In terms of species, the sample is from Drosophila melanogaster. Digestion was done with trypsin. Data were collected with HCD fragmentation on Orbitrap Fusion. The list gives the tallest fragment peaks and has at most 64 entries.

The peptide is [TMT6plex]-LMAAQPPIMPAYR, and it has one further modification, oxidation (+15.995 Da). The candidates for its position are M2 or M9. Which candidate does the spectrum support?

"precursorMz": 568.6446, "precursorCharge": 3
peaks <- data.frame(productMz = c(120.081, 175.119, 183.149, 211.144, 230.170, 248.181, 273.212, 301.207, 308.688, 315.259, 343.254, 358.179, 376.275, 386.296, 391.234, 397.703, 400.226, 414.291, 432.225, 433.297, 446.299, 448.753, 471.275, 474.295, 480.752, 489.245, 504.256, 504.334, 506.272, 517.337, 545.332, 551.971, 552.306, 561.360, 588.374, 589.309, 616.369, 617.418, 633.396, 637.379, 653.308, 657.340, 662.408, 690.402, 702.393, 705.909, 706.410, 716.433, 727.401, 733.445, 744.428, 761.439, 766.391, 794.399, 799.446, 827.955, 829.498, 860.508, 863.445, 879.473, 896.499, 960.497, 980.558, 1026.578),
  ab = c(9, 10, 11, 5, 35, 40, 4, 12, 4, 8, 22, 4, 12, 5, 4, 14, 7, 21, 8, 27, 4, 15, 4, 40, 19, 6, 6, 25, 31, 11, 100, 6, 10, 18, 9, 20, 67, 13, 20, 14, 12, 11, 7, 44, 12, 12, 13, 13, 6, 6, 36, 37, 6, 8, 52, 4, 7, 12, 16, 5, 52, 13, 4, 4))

Assigned site M9: [TMT6plex]-LMAAQPPIM[Oxidation]PAYR. Modification at M9 explains b2 at 474.295, b3 at 545.332 and b4 at 616.369; modification at M2 does not.

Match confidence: 0.99
Ion assignments: b3 = 545.33 | b4 = 616.37 | y8-CH4SO = 896.50 | y7-CH4SO = 799.45 | b2 = 474.30 | b5 = 744.43 | tag ion = 230.17 | y4 = 506.27 | b1 = 343.25 | y5-CH4SO = 589.31 | y8++ = 480.75 | y7 = 863.45 | y8-CH4SO++ = 448.75 | a5 = 716.43 | y8 = 960.50 | y6-CH4SO = 702.39 | y5 = 653.31 | a3 = 517.34 | y1 = 175.12 | a4 = 588.37 | a1 = 315.26 | y7++ = 432.23 | y7-CH4SO++ = 400.23 | y4-NH3 = 489.25 | y6 = 766.39 | b5-NH3 = 727.40 | a2 = 446.30 | internal PIM[Oxidation] = 358.18